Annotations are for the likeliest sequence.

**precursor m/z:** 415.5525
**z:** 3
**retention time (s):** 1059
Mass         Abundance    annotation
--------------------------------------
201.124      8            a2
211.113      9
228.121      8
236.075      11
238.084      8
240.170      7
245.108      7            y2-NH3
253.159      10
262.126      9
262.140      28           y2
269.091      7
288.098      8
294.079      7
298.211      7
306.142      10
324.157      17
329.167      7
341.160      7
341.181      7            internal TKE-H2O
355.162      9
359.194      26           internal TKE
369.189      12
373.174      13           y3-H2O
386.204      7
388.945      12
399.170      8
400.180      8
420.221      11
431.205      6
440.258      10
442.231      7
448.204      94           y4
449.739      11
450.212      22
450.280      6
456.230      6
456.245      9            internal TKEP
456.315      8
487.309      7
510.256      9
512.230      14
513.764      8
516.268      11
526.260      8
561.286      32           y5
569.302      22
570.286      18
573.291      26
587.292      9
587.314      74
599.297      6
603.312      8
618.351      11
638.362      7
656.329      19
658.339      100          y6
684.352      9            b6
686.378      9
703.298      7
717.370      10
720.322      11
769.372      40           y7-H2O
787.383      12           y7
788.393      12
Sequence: DLTKEPLGEDK (confidence 0.99)
Formula: C53H89N13O21 | Calculated mass: 1243.6296 Da | Error: +4.9 ppm | Explained intensity: 40% | Bond coverage: 5 of 10 | From protein: Aconitate hydratase (acnA, Q57FS8) | Protein's organism: Brucella abortus | Precursor neutral mass: 1243.636 Da

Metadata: The sample was sourced from Brucella abortus. Conditions of this sample: material: cell lysate; extract: Strep-tag affinity pull-down of MpcA (MagStrep XT beads). Enzymatic digestion was performed using trypsin. Analysis was carried out on timsTOF Pro.